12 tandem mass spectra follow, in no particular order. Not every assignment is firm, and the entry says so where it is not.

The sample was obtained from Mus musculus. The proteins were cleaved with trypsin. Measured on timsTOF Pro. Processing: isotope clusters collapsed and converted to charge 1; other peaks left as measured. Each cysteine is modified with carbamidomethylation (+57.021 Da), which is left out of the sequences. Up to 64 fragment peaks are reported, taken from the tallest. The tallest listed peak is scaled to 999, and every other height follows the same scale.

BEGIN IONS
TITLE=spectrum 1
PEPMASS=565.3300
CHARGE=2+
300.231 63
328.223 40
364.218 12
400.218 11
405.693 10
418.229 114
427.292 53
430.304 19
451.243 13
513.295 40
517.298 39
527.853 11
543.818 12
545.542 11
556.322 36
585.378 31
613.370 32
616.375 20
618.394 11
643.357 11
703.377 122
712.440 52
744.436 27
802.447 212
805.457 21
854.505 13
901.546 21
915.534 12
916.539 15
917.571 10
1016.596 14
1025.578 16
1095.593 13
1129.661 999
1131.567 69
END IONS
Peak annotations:
y4: 418.229
y5: 517.298
y6: 703.377
y7: 802.447
y8: 915.534
b2: 328.223
b3: 427.292
b4: 613.370
b5: 712.440
y4-H2O: 400.218
a2: 300.231
a4: 585.378
precursor: 1129.661
Assignment: K[+86.0368]LVWVPSSK
Conf.: 90%
Lower-ranked matches: none
Precursor error: -7.8 ppm; Protein match: Myosin-9 (Myh9, Q8VDD5); Taxon: Mus musculus; Observed mass: 1128.645 Da

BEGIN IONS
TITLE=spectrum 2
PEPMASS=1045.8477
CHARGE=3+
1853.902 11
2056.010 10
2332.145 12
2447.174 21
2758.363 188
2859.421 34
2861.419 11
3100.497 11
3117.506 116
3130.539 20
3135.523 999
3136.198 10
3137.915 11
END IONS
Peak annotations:
y16: 1853.902
y18: 2056.010
y20: 2332.145
y21: 2447.174
y23: 2758.363
y24: 2859.421
precursor: 3135.523
Assignment: EFTPK[+86.0368]DYLTTYYSFHSGPVAEQEIVK
Conf.: 40%
Lower-ranked matches: none
Observed mass: 3134.521 Da

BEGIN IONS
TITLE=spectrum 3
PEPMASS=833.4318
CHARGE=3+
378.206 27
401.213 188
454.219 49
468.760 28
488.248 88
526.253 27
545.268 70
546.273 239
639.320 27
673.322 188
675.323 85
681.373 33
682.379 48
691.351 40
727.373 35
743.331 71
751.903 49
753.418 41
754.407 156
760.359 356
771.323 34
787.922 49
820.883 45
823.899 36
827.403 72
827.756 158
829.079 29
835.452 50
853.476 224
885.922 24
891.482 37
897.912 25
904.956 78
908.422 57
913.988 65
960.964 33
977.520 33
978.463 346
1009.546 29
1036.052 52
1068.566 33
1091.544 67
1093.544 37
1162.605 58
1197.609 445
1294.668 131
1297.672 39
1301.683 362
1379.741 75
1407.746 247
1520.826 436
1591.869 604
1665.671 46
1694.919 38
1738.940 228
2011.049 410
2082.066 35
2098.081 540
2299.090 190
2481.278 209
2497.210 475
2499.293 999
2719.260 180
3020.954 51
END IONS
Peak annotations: -
Assignment: unknown
Observed mass: 2497.274 Da

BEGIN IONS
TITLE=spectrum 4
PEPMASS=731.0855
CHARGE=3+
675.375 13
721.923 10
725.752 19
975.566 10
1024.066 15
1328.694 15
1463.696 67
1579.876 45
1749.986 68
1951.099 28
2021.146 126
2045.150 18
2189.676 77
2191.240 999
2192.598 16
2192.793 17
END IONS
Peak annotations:
y12++: 721.923
y13: 1579.876
y15: 1749.986
y17++: 975.566
y18: 2021.146
b19: 2045.150
precursor: 2191.240
Assignment: VAASLGIHTIK[+86.0368]VDRPETAVK
Conf.: 30%
Lower-ranked matches: none
Observed mass: 2190.235 Da

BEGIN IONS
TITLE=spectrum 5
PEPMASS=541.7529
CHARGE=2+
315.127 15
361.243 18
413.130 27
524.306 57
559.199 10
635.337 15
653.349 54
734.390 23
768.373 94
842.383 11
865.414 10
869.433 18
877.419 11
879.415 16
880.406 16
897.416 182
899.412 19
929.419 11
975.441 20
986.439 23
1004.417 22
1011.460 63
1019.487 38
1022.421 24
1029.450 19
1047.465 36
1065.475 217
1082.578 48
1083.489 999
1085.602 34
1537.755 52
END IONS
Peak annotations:
y2: 361.243
y3: 524.306
y4: 653.349
y5: 768.373
y6: 897.416
y7: 1011.460
b3: 315.127
b5: 559.199
y4-H2O: 635.337
b4-NH3: 413.130
Assignment: ANEDEYK[+86.0368]K
Conf.: 85%
Lower-ranked matches: none
Precursor error: -1.4 ppm; Protein match: Peroxisomal carnitine O-octanoyltransferase (Crot, Q9DC50); Taxon: Mus musculus; Observed mass: 1081.491 Da; Peptide ends: one end was not made by the enzyme

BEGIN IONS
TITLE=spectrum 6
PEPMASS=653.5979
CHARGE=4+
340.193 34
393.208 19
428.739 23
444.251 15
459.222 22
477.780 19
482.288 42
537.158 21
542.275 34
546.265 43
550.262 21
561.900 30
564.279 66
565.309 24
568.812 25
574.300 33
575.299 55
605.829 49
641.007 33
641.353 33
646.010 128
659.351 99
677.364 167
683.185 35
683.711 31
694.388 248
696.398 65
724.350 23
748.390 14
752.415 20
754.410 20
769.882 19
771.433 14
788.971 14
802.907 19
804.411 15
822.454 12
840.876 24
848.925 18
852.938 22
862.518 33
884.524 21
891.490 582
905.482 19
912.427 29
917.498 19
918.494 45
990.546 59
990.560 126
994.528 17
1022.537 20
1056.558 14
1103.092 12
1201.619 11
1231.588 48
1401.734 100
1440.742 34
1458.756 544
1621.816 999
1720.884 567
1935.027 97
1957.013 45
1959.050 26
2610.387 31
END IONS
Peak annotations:
y7: 804.411
y10: 1201.619
y12: 1401.734
y13: 1458.756
y14: 1621.816
y15: 1720.884
y15+++: 574.300
y16: 1935.027
b5: 564.279
b6: 677.364
b7: 891.490
b8: 990.560
b10++: 605.829
b16+++: 641.353
y13-H2O: 1440.742
y14-NH3++: 802.907
b5-H2O: 546.265
b6-H2O: 659.351
b9-NH3++: 568.812
Assignment: HLPESLK[+86.0368]VYGTVFHINQGNPFK
Conf.: 40%
Lower-ranked matches: none
Observed mass: 2610.362 Da

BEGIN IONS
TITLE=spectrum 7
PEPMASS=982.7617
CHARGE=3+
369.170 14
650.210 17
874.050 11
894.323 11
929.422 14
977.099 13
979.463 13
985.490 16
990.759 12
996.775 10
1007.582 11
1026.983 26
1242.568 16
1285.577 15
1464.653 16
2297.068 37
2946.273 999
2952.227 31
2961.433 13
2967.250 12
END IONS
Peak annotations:
y11: 1464.653
y17++: 1026.983
y19: 2297.068
y22++: 1285.577
b6: 650.210
b8: 894.323
precursor-NH3+++: 977.099
precursor: 2946.273
Assignment: SCESDAPFPVHPGTPECCTK[+86.0368]EGLER
Conf.: 35%
Lower-ranked matches: none
Observed mass: 2945.263 Da

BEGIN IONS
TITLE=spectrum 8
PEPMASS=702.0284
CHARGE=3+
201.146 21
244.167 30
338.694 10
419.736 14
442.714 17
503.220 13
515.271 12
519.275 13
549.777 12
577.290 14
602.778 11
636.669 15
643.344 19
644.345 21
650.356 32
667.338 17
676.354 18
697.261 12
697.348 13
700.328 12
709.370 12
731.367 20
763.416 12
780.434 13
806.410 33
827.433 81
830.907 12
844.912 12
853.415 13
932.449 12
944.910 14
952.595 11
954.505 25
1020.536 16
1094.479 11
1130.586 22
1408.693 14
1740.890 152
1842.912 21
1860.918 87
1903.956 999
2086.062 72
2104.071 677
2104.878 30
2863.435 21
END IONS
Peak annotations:
y2: 244.167
y6: 643.344
y7: 806.410
y8: 1020.536
y14++: 827.433
y15: 1740.890
y16: 1903.956
b12++: 731.367
b16: 1860.918
y9-H2O: 1130.586
b16-H2O: 1842.912
precursor: 2104.071
Assignment: SIYSPHTGIQK[+86.0368]YQDGVPK
Conf.: 40%
Lower-ranked matches: none
Observed mass: 2103.063 Da

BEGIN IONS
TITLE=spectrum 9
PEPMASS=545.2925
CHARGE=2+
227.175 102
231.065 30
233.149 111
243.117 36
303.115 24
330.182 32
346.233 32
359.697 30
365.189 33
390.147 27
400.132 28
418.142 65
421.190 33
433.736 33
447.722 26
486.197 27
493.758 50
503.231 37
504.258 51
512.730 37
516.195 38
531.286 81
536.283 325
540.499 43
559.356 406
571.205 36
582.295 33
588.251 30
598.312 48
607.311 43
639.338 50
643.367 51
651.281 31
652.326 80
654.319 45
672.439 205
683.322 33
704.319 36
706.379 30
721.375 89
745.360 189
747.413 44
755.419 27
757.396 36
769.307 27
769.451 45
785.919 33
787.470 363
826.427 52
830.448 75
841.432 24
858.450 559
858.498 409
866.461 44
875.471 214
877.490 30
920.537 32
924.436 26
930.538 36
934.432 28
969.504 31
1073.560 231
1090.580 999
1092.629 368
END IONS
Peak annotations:
y4: 559.356
y5: 672.439
y6: 787.470
y7: 858.498
b3: 303.115
b4: 418.142
b6: 588.251
y6-H2O: 769.451
b4-H2O: 400.132
b7-H2O: 683.322
a4: 390.147
precursor-H2O++: 536.283
Assignment: CAADLGLK[+86.0368]R
Conf.: 90%
Lower-ranked matches: none
Precursor error: +5.2 ppm; Protein match: Adenosine 5'-monophosphoramidase HINT1 (Hint1, P70349); Taxon: Mus musculus; Observed mass: 1088.570 Da

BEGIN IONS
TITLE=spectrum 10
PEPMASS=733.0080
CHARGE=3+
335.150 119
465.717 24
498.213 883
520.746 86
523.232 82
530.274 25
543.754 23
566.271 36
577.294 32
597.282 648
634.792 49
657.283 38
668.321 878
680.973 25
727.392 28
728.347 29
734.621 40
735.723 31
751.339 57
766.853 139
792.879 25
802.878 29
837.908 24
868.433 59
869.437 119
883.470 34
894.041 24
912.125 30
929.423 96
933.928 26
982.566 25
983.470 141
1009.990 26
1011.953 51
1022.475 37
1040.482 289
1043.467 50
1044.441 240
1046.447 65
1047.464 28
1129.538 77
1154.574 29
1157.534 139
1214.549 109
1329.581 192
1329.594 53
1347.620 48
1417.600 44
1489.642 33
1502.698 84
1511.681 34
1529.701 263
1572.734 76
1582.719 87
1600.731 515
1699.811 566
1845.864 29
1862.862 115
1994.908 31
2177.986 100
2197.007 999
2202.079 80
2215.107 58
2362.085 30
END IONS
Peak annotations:
y2: 335.150
y3: 498.213
y4: 597.282
y5: 668.321
y6: 868.433
y7: 983.470
y8: 1040.482
y8++: 520.746
y9++: 577.294
y10++: 634.792
b8: 929.423
b9: 1044.441
b10: 1157.534
b11: 1214.549
b12: 1329.581
b13: 1529.701
b14: 1600.731
b15: 1699.811
b16: 1862.862
b17++: 1011.953
y8-H2O: 1022.475
b13-H2O: 1511.681
b14-H2O: 1582.719
b16-NH3: 1845.864
a10: 1129.538
a14: 1572.734
precursor: 2197.007
Assignment: VVHAFDMEDLGDK[+72.0211]AVYCR
Conf.: 90%
Lower-ranked matches: none
Precursor error: +1.9 ppm; Protein match: CDGSH iron-sulfur domain-containing protein 1 (Cisd1, Q91WS0); Taxon: Mus musculus; Observed mass: 2196.002 Da

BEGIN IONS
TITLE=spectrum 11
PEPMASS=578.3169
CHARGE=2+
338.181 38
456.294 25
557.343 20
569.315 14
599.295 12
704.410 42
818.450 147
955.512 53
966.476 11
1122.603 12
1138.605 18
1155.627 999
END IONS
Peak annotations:
y4: 456.294
y5: 557.343
y6: 704.410
y7: 818.450
y8: 955.512
b2: 338.181
b4: 599.295
precursor-H2O++: 569.315
precursor: 1155.627
Assignment: K[+72.0211]HNFTPLAR
Conf.: 75%
Lower-ranked matches: none
Observed mass: 1154.619 Da

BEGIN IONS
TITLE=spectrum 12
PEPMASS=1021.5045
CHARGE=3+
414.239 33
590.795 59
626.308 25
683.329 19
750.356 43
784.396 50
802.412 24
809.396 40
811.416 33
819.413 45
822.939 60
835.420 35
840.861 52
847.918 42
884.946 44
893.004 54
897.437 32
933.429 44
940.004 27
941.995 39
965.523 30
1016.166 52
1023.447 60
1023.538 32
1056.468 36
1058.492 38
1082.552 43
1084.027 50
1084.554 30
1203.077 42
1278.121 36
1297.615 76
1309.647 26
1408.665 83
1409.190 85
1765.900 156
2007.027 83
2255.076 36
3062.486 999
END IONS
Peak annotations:
y7: 809.396
y9: 1056.468
y11: 1297.615
b12++: 626.308
b15++: 819.413
b16++: 847.918
b17: 1765.900
b18++: 940.004
b19: 2007.027
b20++: 1084.027
y13-NH3: 1408.665
y16-H2O++: 897.437
y20-H2O++: 1082.552
y26-H2O++: 1409.190
precursor: 3062.486
Assignment: VQELGHGCSALVTK[+86.0368]AGALQCSPSDVYTK
Conf.: 35%
Lower-ranked matches: none
Observed mass: 3061.492 Da